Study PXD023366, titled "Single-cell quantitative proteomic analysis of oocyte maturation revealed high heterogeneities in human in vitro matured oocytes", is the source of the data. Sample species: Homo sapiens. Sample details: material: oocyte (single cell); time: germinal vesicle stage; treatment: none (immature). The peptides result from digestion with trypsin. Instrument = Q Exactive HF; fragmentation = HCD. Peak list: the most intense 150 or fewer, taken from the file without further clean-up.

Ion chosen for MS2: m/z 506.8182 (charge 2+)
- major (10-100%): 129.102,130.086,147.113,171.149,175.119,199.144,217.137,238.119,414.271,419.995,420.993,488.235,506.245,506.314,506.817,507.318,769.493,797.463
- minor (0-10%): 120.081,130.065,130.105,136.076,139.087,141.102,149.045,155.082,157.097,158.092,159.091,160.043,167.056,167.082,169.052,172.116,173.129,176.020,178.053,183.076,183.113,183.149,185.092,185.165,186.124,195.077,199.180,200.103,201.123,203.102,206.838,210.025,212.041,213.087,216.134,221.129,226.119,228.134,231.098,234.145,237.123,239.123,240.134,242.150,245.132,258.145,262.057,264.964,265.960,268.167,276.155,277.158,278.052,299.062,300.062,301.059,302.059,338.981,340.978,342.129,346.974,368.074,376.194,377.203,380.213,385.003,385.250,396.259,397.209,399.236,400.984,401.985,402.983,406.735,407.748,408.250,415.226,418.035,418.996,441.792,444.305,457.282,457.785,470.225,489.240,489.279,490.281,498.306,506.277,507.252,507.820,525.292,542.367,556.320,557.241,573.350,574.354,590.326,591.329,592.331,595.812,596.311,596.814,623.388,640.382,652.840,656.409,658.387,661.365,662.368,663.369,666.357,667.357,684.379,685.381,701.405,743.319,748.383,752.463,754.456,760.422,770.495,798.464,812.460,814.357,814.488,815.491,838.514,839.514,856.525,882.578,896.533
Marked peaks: 506.817 (parent^2); 507.318 (parent^2 iso1); 175.119 (y1); 171.149 (a2); 199.144 (b2); 797.463 (y6-NH3); 407.748 (y6^2); 457.282 (y7^2); 684.379 (y5-NH3); 814.488 (y6); 838.514 (b7); 798.464 (y6-NH3 iso1); 556.320 (y4-NH3); 701.405 (y5); 896.533 (y7-NH3); 408.250 (y6^2 iso1); 444.305 (y3); 399.236 (y6-NH3^2); 507.820 (parent^2 iso2); 158.092 (y1-NH3); 457.785 (y7^2 iso1); 498.306 (parent-NH3^2); 815.491 (y6 iso1); 573.350 (y4); 685.381 (y5-NH3 iso1); 839.514 (b7 iso1)
Best hit: VVLQELRR, 98%
Mods: none
Chemical formula: C44H81N15O12
Explained intensity: 32%
Bonds covered: 6 of 7
Precursor neutral mass: 1011.622 Da
Stretches of unproven order: L6-R7